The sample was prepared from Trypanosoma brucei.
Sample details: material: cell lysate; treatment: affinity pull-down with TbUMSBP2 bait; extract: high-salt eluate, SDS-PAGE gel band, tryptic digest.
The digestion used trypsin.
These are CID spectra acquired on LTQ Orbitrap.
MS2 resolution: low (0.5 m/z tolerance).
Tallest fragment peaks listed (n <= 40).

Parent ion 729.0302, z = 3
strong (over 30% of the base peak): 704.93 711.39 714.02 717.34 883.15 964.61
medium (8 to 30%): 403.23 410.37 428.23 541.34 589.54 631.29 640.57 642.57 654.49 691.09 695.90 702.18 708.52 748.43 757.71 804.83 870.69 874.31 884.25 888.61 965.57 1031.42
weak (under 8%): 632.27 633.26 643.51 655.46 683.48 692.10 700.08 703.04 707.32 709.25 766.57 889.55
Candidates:
1. EQYPDRIM[+15.9949]M[+15.9949]TFSIIPSPK [probable]
Modified residues: oxidation on M8 and oxidation on M9; Monoisotopic mass: 2184.0595 Da; Mass error: +4.2 ppm; Intensity explained: 41%; Cleavages seen: 8 of 17
Peak assignments: 428.23 y4 | 541.34 y5 | 654.49 y6 | 888.61 y8 | 642.57 y11(2+) | 883.15 y15(2+) | 964.61 y16(2+) | 633.26 b5 | 766.57 b12(2+) | 403.23 b3-H2O | 1031.42 b8-H2O | 640.57 b10-H2O(2+) | 714.02 b11-H2O(2+) | 655.46 y6 iso1 | 889.55 y8 iso1